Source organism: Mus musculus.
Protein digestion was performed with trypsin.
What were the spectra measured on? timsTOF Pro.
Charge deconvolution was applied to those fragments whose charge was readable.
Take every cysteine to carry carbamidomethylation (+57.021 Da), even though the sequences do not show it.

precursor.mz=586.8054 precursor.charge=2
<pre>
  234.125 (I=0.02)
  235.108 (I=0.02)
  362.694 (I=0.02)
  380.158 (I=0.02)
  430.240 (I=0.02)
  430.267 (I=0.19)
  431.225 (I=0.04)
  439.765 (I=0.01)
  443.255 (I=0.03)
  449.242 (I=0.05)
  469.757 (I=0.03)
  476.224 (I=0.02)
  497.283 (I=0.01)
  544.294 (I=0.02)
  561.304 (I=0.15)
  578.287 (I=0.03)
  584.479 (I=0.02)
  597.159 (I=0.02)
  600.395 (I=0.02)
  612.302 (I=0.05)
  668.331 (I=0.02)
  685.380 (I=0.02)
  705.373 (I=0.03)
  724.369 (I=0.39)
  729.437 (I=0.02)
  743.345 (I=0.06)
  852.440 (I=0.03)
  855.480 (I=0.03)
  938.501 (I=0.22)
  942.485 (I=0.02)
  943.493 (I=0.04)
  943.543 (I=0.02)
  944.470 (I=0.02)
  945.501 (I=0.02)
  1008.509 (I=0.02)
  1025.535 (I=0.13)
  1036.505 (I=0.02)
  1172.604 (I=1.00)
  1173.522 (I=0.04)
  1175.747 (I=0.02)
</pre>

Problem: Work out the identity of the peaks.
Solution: 430.267 y4; 561.304 y5; 724.369 y6; 362.694 y6^2+; 938.501 y7; 469.757 y7^2+; 1025.535 y8; 235.108 b2; 449.242 b3; 612.302 b4; 743.345 b5; 1008.509 y8-NH3; 431.225 b3-H2O; 578.287 parent-NH3^2+; 1172.604 parent

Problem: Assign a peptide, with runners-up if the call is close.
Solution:
* FSK(+86.04)YMPSVK - strong, 90%

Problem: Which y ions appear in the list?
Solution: y4, y5, y6, y7 and y8.

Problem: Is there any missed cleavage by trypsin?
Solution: It has none.